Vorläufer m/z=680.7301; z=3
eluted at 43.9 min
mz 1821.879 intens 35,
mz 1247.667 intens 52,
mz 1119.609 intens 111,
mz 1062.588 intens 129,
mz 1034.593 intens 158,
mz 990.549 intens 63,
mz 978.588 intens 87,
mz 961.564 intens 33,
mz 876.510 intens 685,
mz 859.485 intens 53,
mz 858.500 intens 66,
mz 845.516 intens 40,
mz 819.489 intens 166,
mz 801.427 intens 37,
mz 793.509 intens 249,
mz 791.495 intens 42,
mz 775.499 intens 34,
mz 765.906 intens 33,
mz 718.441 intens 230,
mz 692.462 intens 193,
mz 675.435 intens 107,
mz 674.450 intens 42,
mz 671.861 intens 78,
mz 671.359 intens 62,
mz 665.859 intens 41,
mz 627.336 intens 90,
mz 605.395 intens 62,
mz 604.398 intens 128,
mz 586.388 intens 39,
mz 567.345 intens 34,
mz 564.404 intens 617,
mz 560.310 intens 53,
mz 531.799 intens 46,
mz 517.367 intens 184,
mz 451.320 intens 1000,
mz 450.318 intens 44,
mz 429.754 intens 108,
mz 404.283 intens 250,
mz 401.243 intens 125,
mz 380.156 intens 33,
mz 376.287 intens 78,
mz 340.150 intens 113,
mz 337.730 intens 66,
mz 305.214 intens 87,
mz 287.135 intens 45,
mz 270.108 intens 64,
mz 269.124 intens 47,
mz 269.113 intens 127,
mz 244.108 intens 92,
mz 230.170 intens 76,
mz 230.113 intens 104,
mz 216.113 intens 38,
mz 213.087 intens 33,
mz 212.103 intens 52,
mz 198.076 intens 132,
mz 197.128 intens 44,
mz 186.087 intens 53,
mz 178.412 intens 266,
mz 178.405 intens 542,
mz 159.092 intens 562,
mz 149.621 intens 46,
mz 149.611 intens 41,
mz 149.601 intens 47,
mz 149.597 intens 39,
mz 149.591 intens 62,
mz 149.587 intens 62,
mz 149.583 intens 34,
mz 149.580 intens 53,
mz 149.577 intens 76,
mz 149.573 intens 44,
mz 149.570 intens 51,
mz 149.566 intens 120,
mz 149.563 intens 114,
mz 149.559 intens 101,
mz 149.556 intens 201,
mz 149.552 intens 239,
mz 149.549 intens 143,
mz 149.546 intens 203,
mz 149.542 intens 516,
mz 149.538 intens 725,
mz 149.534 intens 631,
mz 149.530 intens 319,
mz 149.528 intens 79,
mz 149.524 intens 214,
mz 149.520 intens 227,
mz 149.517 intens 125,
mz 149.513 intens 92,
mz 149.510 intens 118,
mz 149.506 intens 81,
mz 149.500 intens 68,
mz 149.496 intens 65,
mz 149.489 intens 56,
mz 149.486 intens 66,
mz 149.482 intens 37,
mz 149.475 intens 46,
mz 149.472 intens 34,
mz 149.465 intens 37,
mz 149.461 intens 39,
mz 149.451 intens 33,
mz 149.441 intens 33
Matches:
1. [+304.2071]-VLSNTGWGQTQIK[+304.2071] (confident, 99%)
Precursor error: +1.2 ppm | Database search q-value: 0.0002 | Protein's organism: Homo sapiens
Peaks accounted for: 451.320 [y1+] | 564.404 [y2+] | 692.462 [y3+] | 793.509 [y4+] | 978.588 [y6+] | 404.283 [b1+] | 517.367 [b2+] | 604.398 [b3+] | 718.441 [b4+] | 819.489 [b5+] | 876.510 [b6+] | 1062.588 [b7+] | 1119.609 [b8+] | 1247.667 [b9+] | 674.450 [y3-H2O+] | 675.435 [y3-NH3+] | 775.499 [y4-H2O+] | 961.564 [y6-NH3+] | 586.388 [b3-H2O+] | 858.500 [b6-H2O+] | 859.485 [b6-NH3+] | 376.287 [a1+] | 791.495 [a5+] | 1034.593 [a7+] | 269.124 [int. GQT-H2O] | 287.135 [int. GQT] | 159.092 [imm W] | 305.214 [whole tag]

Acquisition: This sample is of Homo sapiens origin. The digesting enzyme was trypsin. Data were collected with HCD fragmentation on Orbitrap Fusion Lumos.